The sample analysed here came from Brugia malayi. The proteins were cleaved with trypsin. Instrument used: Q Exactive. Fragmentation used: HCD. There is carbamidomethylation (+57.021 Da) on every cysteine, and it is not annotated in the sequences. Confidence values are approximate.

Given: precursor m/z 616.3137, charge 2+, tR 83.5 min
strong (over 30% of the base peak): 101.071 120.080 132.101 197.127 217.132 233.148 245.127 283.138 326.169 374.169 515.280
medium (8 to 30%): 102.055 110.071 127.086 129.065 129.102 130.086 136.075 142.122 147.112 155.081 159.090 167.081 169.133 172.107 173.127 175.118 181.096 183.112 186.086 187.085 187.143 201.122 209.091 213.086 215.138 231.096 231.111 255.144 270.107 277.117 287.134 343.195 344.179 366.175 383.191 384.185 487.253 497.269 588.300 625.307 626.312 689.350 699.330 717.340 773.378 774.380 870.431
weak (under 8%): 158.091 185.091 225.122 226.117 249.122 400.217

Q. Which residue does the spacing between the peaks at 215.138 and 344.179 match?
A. That is a gap of 129.041, so it matches glutamate (E) (residue mass 129.043).

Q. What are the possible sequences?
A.
#1 LTEPFEPGQTL, probability 99%

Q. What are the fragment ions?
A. 132.101 [y1 +L], 233.148 [y2 +T], 515.280 [y5 +PGQ], 215.138 [b2 +LT], 344.179 [b3 +E], 588.300 [b5 +PF], 717.340 [b6 +E], 343.195 [y3-H2O], 400.217 [y4-H2O], 497.269 [y5-H2O], 626.312 [y6-H2O], 773.378 [y7-H2O], 870.431 [y8-H2O], 197.127 [b2-H2O], 326.169 [b3-H2O], 699.330 [b6-H2O], 187.143 [a2], 689.350 [a6], 127.086 [int PG-CO], 155.081 [int PG], 158.091 [int GQ-CO], 186.086 [int GQ], 213.086 [int TE-H2O], 217.132 [int PF-CO], 231.096 [int TE], 245.127 [int PF], 249.122 [int FE-CO], 277.117 [int FE], 283.138 [int PGQ], 287.134 [int GQT], 374.169 [int EPF], 384.185 [int PGQT], 101.071 [immonium Q], 102.055 [immonium E], 120.080 [immonium F]